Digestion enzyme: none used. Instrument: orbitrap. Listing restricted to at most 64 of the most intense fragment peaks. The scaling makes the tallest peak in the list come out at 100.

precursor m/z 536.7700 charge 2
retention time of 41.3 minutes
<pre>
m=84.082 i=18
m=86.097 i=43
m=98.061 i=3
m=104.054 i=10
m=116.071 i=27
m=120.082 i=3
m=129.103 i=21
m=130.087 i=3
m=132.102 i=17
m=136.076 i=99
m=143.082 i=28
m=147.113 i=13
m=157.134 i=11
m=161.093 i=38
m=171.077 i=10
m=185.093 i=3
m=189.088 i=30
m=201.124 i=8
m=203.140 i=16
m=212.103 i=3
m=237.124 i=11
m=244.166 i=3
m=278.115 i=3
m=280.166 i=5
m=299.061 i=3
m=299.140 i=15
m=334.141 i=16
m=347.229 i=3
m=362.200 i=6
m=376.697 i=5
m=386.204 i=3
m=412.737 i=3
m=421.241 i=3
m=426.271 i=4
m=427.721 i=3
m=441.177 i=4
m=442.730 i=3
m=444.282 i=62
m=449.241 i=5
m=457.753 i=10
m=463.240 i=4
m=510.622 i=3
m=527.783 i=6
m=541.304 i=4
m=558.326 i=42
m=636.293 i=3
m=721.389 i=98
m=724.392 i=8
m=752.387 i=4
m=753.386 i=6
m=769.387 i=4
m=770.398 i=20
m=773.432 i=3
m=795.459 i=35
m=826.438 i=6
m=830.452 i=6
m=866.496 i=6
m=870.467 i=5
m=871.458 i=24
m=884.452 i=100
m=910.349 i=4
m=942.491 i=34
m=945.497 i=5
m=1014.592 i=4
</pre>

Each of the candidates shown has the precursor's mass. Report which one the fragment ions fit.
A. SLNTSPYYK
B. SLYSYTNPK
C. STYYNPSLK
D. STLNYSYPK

Answer: C
b and y ions that find a matching peak: 2 for A, 3 for B, 8 for C and 5 for D.

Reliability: almost certain, 99%
Peak annotations: 884.452 y(7), 136.076 Imm-Y, 721.389 y(6), 444.282 y(4), 86.097 Imm-L/I, 558.326 y(5), 161.093 a(2), 189.088 b(2), 129.103 y(1)-H2O, 84.082 Imm-K-NH3, 334.141 b(3)-H2O, 147.113 y(1), 171.077 b(2)-H2O, 201.124 int(SL), 426.271 y(4)-H2O, 441.177 int(YYN), 541.304 y(5)-NH3, 347.229 y(3), 212.103 int(NP), 442.730 y(7)²⁺, 278.115 int(YN), 185.093 int(PS), 130.087 y(1)-NH3